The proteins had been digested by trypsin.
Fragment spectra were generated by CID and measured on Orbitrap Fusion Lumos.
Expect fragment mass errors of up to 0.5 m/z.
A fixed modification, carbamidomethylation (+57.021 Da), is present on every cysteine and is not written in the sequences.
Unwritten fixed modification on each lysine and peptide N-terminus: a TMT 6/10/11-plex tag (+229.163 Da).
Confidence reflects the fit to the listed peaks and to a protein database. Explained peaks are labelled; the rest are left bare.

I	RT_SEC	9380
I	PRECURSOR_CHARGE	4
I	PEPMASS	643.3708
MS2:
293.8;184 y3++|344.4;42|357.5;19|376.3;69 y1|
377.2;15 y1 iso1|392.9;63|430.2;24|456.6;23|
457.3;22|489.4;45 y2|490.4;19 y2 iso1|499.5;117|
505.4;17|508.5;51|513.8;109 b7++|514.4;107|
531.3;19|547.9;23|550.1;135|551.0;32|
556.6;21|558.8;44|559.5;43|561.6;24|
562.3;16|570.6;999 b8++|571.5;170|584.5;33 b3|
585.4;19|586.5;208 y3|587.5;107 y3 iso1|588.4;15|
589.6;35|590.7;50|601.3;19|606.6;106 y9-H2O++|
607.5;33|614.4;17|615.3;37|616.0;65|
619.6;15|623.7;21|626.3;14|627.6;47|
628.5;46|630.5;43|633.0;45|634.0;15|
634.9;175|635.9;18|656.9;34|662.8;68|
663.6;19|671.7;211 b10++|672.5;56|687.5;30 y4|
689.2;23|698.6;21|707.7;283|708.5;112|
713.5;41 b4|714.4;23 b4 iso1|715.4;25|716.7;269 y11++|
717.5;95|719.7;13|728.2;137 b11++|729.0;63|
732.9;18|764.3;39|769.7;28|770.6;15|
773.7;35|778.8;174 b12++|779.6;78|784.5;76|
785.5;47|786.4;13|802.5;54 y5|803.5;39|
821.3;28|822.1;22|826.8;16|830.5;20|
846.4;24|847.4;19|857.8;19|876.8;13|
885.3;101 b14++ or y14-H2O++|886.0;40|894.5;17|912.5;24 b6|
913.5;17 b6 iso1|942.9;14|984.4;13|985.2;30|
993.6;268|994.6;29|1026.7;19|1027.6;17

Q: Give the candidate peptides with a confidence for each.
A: ILQEAQNLMALTNVDTPLK [99%]

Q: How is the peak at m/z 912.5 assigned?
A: What appears at m/z 912.5 is b6, namely the first 6 residues (ILQEAQ), charge 1+.